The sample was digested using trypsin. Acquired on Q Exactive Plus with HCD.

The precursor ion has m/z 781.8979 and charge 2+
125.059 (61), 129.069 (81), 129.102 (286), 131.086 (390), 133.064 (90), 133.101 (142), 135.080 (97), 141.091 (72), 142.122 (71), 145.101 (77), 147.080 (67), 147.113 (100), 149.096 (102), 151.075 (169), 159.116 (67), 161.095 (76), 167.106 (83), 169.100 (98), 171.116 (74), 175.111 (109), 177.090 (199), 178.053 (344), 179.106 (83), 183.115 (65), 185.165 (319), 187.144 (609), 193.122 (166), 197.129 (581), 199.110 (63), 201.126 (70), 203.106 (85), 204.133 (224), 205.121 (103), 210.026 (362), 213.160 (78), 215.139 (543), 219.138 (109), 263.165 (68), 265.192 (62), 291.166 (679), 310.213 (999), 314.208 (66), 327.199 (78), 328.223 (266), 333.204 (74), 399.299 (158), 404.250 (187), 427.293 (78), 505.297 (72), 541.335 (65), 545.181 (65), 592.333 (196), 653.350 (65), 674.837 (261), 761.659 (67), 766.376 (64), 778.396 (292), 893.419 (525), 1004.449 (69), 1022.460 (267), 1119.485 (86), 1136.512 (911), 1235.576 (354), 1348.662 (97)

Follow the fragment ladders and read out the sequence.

The 2+ precursor at m/z 781.8979 corresponds to a neutral mass of 1561.781 Da.

Starting from water plus a proton (19.018), the y series reads from the C-terminus:
y1 147.113: +128.095 = K
y2 204.133: +57.020 = G
y3 291.166: +87.033 = S
y4 404.250: +113.084 = L/I
y5 505.297: +101.047 = T
y6 592.333: +87.036 = S
y ion 778.396: +186.063 = a gap that could be W, or A + D, or E + G
y ion 893.419: +115.023 = D
y ion 1022.460: +129.041 = E
y ion 1136.512: +114.052 = N
y ion 1235.576: +99.064 = V
y ion 1348.662: +113.086 = L/I
Beyond the last y ion, up to the whole peptide (MH+): 214.13 = a gap that could be L/I + T

Stepping through the b ions from the N-terminus, beginning from a proton (1.007):
b2 215.139: +214.132 = a gap that could be L/I + T
b3 328.223: +113.084 = L/I
b4 427.293: +99.070 = V
b5 541.335: +114.042 = N

What the steps support is <gap 214.132>LVNED<gap 186.063>STLSGK; they leave the rest open. Read L as L or I.

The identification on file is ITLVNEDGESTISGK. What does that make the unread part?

IT weighs 214.132, for the gap of 214.132.
GE weighs 186.064, for the gap of 186.063.
Its calculated mass is 1561.784 Da, and the precursor gives 1561.781.

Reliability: confident
Ions assigned:
129.102 → y1-H2O
147.113 → y1
183.115 → int(IS-H2O)
185.165 → int(LV-CO)
187.144 → a2
197.129 → b2-H2O
201.126 → int(IS)
204.133 → y2
213.160 → int(LV)
215.139 → b2
291.166 → y3
310.213 → b3-H2O
314.208 → int(TLV)
328.223 → b3
399.299 → a4
404.250 → y4
427.293 → b4
505.297 → y5
541.335 → b5
592.333 → y6
653.350 → b6-NH3
674.837 → y13++
778.396 → y8
893.419 → y9
1004.449 → y10-H2O
1022.460 → y10
1119.485 → y11-NH3
1136.512 → y11
1235.576 → y12
1348.662 → y13